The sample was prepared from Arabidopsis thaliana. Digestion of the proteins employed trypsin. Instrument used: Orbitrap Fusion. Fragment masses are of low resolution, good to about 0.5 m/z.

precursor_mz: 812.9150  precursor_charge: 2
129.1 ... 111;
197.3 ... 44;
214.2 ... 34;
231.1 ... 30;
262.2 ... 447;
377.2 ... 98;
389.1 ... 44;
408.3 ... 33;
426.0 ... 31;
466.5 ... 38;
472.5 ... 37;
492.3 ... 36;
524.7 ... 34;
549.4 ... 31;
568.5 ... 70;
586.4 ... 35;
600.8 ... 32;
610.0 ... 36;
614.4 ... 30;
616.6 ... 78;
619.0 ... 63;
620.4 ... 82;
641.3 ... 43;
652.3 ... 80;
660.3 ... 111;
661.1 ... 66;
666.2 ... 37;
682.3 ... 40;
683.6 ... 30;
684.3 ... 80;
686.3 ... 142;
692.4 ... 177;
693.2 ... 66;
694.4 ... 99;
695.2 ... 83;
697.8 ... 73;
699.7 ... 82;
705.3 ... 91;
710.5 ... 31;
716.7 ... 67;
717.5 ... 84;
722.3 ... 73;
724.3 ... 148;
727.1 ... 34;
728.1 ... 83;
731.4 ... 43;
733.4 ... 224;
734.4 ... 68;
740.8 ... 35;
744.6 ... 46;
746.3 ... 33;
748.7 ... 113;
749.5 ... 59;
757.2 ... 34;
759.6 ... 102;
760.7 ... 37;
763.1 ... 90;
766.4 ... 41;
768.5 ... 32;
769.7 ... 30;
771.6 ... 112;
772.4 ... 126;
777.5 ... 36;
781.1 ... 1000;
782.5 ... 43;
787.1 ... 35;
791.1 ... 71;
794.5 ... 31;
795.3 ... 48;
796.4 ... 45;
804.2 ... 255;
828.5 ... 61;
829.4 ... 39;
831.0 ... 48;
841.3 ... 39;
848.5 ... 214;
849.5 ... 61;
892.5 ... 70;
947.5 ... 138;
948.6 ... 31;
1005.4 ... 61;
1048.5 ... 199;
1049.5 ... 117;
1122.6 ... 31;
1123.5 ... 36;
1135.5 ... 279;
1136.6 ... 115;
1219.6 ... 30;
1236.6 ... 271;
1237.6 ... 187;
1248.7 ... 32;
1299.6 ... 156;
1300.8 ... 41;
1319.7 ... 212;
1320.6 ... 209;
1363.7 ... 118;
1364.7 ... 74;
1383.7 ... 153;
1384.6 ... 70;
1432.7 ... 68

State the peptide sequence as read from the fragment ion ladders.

Since the precursor at m/z 812.9150 has charge 2+, its neutral mass is 1623.815 Da.

y series | from C-terminus | start H2O + H+ (19.018):
y2 262.2: +243.2 = perhaps D + K/Q, or E + N, or G + W, or R + S (order unknown)
y3 377.2: +115.0 = D
y4 492.3: +115.1 = D
y5 620.4: +128.1 = K/Q
y6 733.4: +113.0 = L/I
y7 848.5: +115.1 = D
y8 947.5: +99.0 = V
y9 1048.5: +101.0 = T
y10 1135.5: +87.0 = S
y11 1236.6: +101.1 = T
y12 1383.7: +147.1 = perhaps F, or M(+15.99)
From the last y ion up to MH+: 241.1 = perhaps K/Q + L/I (order unknown)

The b-ion series, read from the N-terminus, with a start of 1.007 (one proton):
b? 777.5: +776.5 = a stretch that the mass alone does not identify
b? 892.5: +115.0 = D
b? 1248.7: +356.2 = a stretch that the mass alone does not identify
b? 1363.7: +115.0 = D
Gap from the last b ion to MH+ - H2O: 243.1 = perhaps D + K/Q, or E + N, or G + W, or R + S (order unknown)

Reading, N- to C-terminus: [241.1 Da][147.1 Da]TSTVDL(K/Q)DD[243.2 Da] (unresolved stretches are given as masses). L is written for L/I.

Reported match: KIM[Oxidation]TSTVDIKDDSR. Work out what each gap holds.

KI accounts for the 241.1 gap (calc. 241.179).
M[Oxidation] accounts for the 147.1 gap (calc. 147.035).
SR accounts for the 243.2 gap (calc. 243.133).
Whole peptide: calculated 1623.814 Da, measured 1623.815.

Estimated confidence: 99%
Annotated peaks: {"y2+": 262.2, "y10+": 1135.5, "y11+": 1236.6, "precursor-H2O++": 804.2, "y6+": 733.4, "y7+": 848.5, "y9+": 1048.5, "y11+ isotope": 1237.6, "y12++": 692.4, "y12+": 1383.7, "y8+": 947.5, "b12+": 1363.7, "y9+ isotope": 1049.5, "y10+ isotope": 1136.6, "b6-H2O+": 660.3, "y3+": 377.2, "y5+": 620.4, "b12+ isotope": 1364.7, "y12+ isotope": 1384.6, "b8+": 892.5, "b13-H2O+": 1432.7, "y6+ isotope": 734.4, "y7+ isotope": 849.5, "b7+": 777.5, "y4+": 492.3, "a2+": 214.2, "b11+": 1248.7, "y8+ isotope": 948.6, "y11-NH3+": 1219.6}